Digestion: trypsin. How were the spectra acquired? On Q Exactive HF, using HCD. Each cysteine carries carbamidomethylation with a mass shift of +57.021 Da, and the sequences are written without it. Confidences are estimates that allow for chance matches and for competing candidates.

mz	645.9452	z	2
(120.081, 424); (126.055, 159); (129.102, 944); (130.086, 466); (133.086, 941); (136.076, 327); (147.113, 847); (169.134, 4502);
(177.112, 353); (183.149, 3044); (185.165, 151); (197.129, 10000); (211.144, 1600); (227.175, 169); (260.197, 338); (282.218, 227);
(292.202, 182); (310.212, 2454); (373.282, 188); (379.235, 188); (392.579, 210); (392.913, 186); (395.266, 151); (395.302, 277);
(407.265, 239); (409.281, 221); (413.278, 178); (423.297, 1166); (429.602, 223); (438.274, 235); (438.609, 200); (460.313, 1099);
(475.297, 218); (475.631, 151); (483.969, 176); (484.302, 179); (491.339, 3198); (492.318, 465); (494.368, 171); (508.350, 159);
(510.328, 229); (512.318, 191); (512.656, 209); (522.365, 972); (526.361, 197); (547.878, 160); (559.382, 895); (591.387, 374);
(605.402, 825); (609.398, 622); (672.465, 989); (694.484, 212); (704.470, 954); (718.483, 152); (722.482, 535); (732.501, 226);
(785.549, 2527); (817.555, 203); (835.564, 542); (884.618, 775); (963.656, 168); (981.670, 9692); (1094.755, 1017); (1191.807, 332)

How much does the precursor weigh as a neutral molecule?
Evaluating 2 × (m/z − 1.00728) gives 1289.876 Da.

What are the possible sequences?
- VPIPVLLVSLLK 99%

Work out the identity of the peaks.
* 129.102 = y_1-H2O
* 130.086 = y_1-NH3
* 147.113 = y_1
* 169.134 = a_2
* 183.149 = int. PI-CO
* 197.129 = b_2
* 211.144 = int. PI
* 227.175 = int. LL
* 260.197 = y_2
* 282.218 = a_3
* 292.202 = b_3-H2O
* 310.212 = b_3
* 373.282 = y_3
* 407.265 = b_4
* 413.278 = int. LLVS
* 423.297 = int. IPVL
* 460.313 = y_4
* 491.339 = y_9++
* 522.365 = int. PVLLV
* 547.878 = y_10++
* 559.382 = y_5
* 609.398 = int. PVLLVS
* 672.465 = y_6
* 732.501 = b_7
* 785.549 = y_7
* 884.618 = y_8
* 963.656 = y_9-H2O
* 981.670 = y_9
* 1094.755 = y_10
* 1191.807 = y_11